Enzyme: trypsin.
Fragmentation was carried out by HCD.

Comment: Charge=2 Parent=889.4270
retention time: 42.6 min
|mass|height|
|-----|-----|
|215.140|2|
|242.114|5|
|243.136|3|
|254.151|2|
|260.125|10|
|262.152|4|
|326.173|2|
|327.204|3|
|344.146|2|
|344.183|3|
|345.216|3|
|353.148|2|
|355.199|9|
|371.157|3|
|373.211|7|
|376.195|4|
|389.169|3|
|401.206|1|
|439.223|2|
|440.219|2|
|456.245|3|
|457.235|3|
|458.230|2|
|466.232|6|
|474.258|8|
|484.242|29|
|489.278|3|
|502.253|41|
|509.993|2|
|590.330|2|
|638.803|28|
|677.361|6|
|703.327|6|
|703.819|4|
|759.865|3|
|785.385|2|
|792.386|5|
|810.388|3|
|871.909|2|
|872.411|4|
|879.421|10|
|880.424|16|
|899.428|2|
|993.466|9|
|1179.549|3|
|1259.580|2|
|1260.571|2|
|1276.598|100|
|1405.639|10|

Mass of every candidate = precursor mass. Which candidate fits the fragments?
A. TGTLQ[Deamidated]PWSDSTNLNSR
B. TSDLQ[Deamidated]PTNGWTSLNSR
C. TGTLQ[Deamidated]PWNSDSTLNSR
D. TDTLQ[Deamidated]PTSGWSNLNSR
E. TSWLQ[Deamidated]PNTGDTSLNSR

C, sequence TGTLQ[Deamidated]PWNSDSTLNSR.

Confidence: 99%
Explained peaks: 215.140: internal TL; 242.114: b3-H2O; 243.136: internal LQ[Deamidated]; 260.125: b3; 262.152: y2; 326.173: internal TLQ[Deamidated]-H2O; 344.183: internal TLQ[Deamidated]; 345.216: a4; 355.199: b4-H2O; 373.211: b4; 376.195: y3; 401.206: internal GTLQ[Deamidated]; 440.219: y8^2; 474.258: a5; 484.242: b5-H2O; 489.278: y4; 502.253: b5; 590.330: y5; 638.803: y11^2; 677.361: y6; 703.327: y12^2; 759.865: y13^2; 785.385: b7; 792.386: y7; 810.388: y14^2; 879.421: y8; 880.424: precursor-H2O^2; 899.428: b8; 993.466: y9; 1179.549: y10; 1259.580: y11-NH3; 1276.598: y11; 1405.639: y12